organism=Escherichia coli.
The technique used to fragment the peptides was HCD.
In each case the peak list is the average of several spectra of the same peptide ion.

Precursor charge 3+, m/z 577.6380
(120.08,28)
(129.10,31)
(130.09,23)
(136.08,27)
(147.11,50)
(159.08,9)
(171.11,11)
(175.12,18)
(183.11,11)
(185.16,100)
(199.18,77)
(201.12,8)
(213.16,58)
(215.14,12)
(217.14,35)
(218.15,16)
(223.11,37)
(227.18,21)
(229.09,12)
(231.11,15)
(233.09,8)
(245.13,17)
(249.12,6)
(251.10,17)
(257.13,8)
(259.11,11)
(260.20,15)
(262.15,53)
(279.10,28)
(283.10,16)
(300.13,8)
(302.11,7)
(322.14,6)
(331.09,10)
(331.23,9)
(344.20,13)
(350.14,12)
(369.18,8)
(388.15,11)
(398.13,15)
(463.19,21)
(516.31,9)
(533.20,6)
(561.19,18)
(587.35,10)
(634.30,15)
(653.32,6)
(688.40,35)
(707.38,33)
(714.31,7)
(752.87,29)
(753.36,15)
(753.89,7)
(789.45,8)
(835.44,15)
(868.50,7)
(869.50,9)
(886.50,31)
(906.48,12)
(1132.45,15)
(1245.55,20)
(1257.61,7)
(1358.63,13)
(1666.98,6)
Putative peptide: LVMLTGDN(deam)PTTANAIAK
Estimated confidence: near certain
PTMs: deamidation on N8 | Molecular formula: C74H127N19O26S | Monoisotopic mass: 1729.8920 Da | Share of listed intensity explained: 34% | Cleavages seen: 10 of 16 | Species: Escherichia coli | Order not fixed by the main ion series: L1-V2, L4-N8, N13-A14
Fragment matches:
129.10	y1-H2O
130.09	y1-NH3
147.11	y1
185.16	a2
201.12	y2-NH3
213.16	b2
218.15	y2
257.13	ANA internal
331.23	y3
344.20	b3
516.31	y5
587.35	y6
688.40	y7
789.45	y8
868.50	y9-H2O
886.50	y9
1257.61	y13-NH3